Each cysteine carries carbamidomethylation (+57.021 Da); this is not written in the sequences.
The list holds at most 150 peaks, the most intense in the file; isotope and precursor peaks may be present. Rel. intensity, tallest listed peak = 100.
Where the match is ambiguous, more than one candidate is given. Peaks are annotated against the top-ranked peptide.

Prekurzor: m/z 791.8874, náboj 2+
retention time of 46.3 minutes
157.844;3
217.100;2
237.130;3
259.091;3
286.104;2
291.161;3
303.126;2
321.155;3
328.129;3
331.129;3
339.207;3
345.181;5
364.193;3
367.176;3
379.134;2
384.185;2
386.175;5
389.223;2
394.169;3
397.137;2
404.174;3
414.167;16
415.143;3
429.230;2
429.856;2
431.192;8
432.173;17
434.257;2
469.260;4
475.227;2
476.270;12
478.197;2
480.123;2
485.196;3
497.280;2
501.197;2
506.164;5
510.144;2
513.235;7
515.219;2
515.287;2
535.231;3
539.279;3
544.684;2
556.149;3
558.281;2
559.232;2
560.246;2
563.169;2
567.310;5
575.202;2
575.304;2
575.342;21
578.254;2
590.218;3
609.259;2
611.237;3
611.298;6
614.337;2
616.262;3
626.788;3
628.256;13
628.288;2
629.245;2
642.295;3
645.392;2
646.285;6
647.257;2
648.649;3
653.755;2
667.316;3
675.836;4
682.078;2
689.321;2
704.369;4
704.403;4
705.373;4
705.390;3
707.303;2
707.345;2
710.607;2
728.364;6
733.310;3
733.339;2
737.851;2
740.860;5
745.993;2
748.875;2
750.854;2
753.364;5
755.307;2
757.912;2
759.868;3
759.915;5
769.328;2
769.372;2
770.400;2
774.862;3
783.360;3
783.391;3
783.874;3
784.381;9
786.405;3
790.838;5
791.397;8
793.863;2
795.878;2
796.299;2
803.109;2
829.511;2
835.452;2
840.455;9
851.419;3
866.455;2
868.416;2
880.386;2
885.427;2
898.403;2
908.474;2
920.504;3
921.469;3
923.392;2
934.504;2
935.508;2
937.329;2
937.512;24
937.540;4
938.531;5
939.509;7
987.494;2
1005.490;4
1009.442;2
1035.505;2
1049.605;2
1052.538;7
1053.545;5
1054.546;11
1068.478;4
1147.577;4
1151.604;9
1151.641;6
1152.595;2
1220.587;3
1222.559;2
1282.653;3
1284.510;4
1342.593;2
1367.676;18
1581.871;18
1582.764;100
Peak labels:
- 476.270: y(4)
- 575.342: y(5)
- 840.455: y(7)
- 937.512: y(8)
- 469.260: y(8)^2
- 1052.538: y(9)
- 1151.604: y(10)
- 1367.676: y(12)
- 303.126: b(3)
- 432.173: b(4)
- 880.386: b(8)
- 1220.587: b(11)
- 345.181: y(3)-18
- 1035.505: y(9)-17
- 567.310: y(10)-18^2
- 675.836: y(12)-17^2
- 286.104: b(3)-17
- 414.167: b(4)-18
- 415.143: b(4)-17
- 513.235: b(5)-18
- 628.256: b(6)-18
- 629.245: b(6)-17
- 404.174: a(4)
- 1582.764: precursor
- 704.369: internal PHQVLE
- 1053.545: y(9) M+1
Proposed sequence: SQSEVDPHQVLESK 99%
PTMs: none
Molecular formula: C66H107N19O26
Theoretical neutral mass: 1581.7635 Da
Error: -2.0 ppm
From protein: Intermembrane lipid transfer protein vps1302 (vps1302, O42926)
Location: 97-110
Organism: Schizosaccharomyces pombe
Neutral mass: 1581.760 Da

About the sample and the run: Sample origin: Schizosaccharomyces pombe 927. Recorded for this sample: material: mitochondria; extract: anti-cMyc immunoprecipitate. Digested with trypsin. These spectra were measured on timsTOF Pro.